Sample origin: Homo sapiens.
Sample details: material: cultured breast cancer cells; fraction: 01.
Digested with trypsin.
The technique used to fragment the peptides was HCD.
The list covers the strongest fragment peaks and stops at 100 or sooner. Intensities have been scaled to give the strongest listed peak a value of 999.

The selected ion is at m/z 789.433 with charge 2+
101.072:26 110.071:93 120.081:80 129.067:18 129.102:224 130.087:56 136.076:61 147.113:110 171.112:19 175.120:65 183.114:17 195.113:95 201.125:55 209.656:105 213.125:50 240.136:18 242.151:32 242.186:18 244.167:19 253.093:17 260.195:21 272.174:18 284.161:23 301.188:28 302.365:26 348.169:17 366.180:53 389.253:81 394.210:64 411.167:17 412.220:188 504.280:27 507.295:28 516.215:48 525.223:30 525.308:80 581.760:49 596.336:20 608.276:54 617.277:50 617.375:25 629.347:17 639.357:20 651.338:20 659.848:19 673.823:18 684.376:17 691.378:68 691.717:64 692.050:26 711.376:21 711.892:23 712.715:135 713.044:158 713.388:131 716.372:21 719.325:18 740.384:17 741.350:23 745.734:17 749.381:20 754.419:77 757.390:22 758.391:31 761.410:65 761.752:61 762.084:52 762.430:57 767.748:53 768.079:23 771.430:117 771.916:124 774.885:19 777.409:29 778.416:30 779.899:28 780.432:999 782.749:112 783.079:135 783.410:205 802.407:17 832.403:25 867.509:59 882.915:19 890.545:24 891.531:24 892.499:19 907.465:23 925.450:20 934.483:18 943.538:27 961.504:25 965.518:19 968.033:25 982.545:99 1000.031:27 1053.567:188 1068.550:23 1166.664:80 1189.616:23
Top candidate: (+42.01)-LGAQLADLHLDNKK
Posterior probability: 0.99
Formula: C69H116N20O22; Source protein: Ketosamine-3-kinase (FN3KRP, Q9HA64); Protein positions: 103-116; Organism: Homo sapiens; Neutral mass: 1576.851 Da; Residues the ladder does not order: N12-K13
Fragment ions:
ion	m/z
imm. Q	101.072
imm. H	110.071
int(GA)	129.067
y1-H2O	129.102
y1-NH3	130.087
y1	147.113
b2-H2O	195.113
b2	213.125
int(QL)	242.151
b3	284.161
int(DLH)	366.180
y3	389.253
b4-H2O	394.210
b4	412.220
y4	504.280
b5-H2O	507.295
b5	525.308
b6	596.336
y11-NH3++	639.357
b7	711.376
y13++	711.892
b13++	716.372
y6	754.419
precursor-H2O++	780.432
y7	867.509
b9	961.504
y8-NH3	965.518
y8	982.545
y9	1053.567
y10	1166.664
b11	1189.616